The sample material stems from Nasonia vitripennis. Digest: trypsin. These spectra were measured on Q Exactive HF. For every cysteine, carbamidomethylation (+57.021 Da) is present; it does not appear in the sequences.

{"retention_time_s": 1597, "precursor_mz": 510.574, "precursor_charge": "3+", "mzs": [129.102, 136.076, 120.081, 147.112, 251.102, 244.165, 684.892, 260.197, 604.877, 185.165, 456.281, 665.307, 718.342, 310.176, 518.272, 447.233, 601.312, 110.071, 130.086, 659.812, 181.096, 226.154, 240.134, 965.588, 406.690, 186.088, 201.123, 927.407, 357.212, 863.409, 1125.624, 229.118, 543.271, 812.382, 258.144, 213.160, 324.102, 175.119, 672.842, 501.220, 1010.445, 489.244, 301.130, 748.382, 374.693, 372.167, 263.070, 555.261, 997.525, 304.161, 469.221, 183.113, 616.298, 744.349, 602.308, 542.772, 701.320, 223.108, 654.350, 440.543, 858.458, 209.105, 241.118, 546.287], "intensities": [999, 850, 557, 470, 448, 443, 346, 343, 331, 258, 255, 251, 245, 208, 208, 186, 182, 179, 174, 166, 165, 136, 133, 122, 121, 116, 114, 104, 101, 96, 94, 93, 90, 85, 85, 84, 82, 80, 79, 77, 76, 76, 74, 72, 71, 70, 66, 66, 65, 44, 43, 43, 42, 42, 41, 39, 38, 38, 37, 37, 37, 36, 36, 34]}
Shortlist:
#1 KEVVM[Oxidation]DFM[Oxidation]AHYK, 99%
Modified residues: oxidation on M5 and oxidation on M8
Molecular formula: C68H104N16O20S2
Intensity explained: 60%
Cleavages seen: 10 of 11
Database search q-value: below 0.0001
Protein: Uncharacterized protein (A0A7M7TCF4)
Taxon: Nasonia vitripennis
Observed mass: 1528.700 Da
Stretches of unproven order: K1-E2
Fragment annotation:
y1-H2O 129.10
immonium Y 136.08
immonium F 120.08
y1 147.11
b4 456.28
y5 665.31
b6 718.34
y2 310.18
y4 518.27
y3 447.23
y5-CH4SO 601.31
immonium H 110.07
y1-NH3 130.09
b2-H2O 240.13
y6 2+ 406.69
internal-EV-CO 201.12
y7 927.41
b3 357.21
y7-CH4SO 863.41
internal-EV 229.12
y6 812.38
b2 258.14
y8-CH4SO 1010.45
parent-CH4SO 3+ 489.24
internal-HY 301.13
y6-CH4SO 2+ 374.69
internal-AHY 372.17
internal-M[Oxidation]D 263.07
internal-AH 209.11
b2-NH3 241.12